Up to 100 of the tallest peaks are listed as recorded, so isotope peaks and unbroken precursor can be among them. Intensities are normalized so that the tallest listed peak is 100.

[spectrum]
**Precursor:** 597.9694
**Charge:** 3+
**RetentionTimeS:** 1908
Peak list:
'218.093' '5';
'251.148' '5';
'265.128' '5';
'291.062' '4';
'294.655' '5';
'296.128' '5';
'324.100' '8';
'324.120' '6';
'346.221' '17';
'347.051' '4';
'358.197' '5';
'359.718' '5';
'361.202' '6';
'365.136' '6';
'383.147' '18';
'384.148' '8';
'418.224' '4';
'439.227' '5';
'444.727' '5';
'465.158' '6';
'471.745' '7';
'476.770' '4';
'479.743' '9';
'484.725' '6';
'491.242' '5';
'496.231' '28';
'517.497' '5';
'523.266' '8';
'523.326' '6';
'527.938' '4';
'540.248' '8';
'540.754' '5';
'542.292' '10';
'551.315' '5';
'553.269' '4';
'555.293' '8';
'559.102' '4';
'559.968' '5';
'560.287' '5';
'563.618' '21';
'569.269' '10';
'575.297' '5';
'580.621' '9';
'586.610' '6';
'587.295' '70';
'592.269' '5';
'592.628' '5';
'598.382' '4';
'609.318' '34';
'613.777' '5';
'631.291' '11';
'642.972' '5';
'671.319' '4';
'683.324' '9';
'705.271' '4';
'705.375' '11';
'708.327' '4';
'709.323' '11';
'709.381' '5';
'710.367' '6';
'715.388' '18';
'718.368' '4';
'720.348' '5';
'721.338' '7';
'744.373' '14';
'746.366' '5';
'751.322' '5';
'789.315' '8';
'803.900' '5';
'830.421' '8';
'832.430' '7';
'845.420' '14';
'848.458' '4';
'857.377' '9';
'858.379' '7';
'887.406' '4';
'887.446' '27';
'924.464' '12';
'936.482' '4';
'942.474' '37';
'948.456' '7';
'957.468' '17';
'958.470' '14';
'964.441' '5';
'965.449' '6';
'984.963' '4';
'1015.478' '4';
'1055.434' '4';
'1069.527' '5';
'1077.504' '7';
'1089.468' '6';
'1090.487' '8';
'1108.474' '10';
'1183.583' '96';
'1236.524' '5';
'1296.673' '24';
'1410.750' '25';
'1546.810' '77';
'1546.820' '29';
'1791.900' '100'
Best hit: NMHLLPQAGDKPEWR, probability 0.99
Formula: C79H122N24O22S
Cleavages seen: 10 of 14
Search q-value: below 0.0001
Protein: Cyclohexanone monooxygenase (CCNA_01410, A0A0H3C9A6)
Taxon: Caulobacter vibrioides
Fragment annotation:
| m/z | ion |
|---|---|
| 361.202 | y2 +WR |
| 587.295 | y4 +PE |
| 715.388 | y5 +K |
| 358.197 | y5^2 |
| 830.421 | y6 +D |
| 887.446 | y7 +G |
| 479.743 | y8^2 +A |
| 1183.583 | y10 +PQ |
| 1296.673 | y11 +L |
| 705.375 | y12^2 +L |
| 1546.810 | y13 +H |
| 383.147 | b3 +NMH |
| 496.231 | b4 +L |
| 609.318 | b5 +L |
| 1077.504 | b10 |
| 1069.527 | y9-NH3 |
| 365.136 | b3-H2O |
| 444.727 | b8-NH3^2 |
| 218.093 | a2 |
| 1791.900 | precursor |
| 384.148 | b3+i |

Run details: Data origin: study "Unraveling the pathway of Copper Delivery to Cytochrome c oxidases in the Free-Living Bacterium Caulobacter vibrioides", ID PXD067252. Species sampled: Caulobacter vibrioides NA1000. Conditions of this sample: strain: NA1000; material: whole cells. Enzyme used for proteolysis: trypsin. Instrument of acquisition: timsTOF Pro.